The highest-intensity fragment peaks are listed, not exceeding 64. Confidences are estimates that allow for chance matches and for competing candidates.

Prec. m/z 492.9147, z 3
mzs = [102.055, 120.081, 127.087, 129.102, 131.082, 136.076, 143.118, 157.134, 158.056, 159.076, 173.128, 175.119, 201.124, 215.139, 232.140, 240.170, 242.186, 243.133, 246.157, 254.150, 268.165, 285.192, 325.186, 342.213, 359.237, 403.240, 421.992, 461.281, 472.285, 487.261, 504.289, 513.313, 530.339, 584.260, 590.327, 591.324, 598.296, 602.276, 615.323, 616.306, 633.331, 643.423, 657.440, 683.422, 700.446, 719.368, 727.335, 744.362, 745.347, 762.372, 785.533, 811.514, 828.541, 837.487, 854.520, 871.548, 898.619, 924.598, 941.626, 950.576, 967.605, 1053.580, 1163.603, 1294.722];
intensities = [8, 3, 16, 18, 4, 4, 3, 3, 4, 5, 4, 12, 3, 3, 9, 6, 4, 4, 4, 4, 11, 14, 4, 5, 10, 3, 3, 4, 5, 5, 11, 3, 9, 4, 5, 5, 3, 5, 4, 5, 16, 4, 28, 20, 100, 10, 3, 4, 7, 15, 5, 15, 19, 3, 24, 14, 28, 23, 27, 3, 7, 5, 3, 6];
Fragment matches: nothing assigned
Peptide matches: no reliable match
Measured neutral mass: 1475.722 Da

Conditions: Organism(s): Pseudomonas aeruginosa BWHPSA046. Recorded for this sample: strain: PAO1; material: total cell lysate; extract: streptavidin enrichment of desthiobiotin-clicked proteins. Proteins were cut into peptides with trypsin. For these measurements the instrument was Q Exactive Plus. Processing: isotope clusters collapsed and converted to charge 1; other peaks left as measured.